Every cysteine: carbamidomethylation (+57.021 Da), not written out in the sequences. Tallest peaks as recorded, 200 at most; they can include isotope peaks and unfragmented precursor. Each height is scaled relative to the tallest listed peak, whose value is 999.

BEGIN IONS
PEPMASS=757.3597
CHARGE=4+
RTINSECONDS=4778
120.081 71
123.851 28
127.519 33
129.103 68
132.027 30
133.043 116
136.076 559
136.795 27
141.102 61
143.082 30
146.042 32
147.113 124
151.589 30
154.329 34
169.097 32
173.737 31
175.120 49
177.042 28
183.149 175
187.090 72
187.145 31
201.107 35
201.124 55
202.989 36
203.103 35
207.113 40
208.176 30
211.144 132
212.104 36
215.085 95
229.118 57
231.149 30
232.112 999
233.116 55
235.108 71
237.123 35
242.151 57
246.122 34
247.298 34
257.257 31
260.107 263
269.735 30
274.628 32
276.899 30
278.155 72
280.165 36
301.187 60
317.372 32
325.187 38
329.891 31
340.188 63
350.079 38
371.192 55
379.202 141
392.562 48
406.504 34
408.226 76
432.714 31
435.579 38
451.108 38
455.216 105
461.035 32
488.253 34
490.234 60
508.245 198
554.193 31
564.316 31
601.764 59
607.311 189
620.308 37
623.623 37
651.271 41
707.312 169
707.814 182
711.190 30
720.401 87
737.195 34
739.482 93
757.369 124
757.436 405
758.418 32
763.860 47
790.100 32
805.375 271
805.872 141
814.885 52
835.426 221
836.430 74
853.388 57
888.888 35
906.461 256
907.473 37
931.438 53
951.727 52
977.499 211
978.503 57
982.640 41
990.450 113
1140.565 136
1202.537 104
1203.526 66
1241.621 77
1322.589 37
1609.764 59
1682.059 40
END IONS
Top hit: CVPLEDFGGHHPDPNLTYAADLVETMK
Est. probability: 90%
Modified residues: only the fixed ones | Calculated mass: 3025.3950 Da | From protein: Phosphoglucomutase-1 (PGM1, P36871) | Residues: 251-277 | Species: Homo sapiens | Measured neutral mass: 3025.410 Da | Order not shown by the fragments: C1-V2, P3-L16
Annotation: 232.112 a2, 136.076 imm. Y, 260.107 b2, 906.461 y8, 835.426 y7, 977.499 y9, 508.245 y4, 607.311 y5, 183.149 int(PL-CO), 379.202 y3, 1140.565 y10, 211.144 int(PL), 147.113 y1, 133.043 a1, 455.216 int(PLED), 720.401 y6, 1241.621 y11, 836.430 y7 iso1, 278.155 y2, 235.108 int(YA), 120.081 imm. F, 129.103 y1-H2O, 340.188 int(PLE), 490.234 y4-H2O, 229.118 int(DL), 978.503 y9 iso1, 201.124 int(DL-CO), 371.192 int(AADL), 233.116 a2 iso1, 207.113 int(YA-CO), 325.187 int(PNL), 907.473 y8 iso1, 212.104 int(PN), 143.082 int(AA)

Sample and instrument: The sample originates from Homo sapiens. Sample conditions: clinical group: histologically normal; time: adult; material: frontal cortex; extract: basic reversed-phase peptide fractionation; method: basic reversed-phase fractionation, LTQ Orbitrap Elite; fraction: 12. Method used for fragmentation: HCD.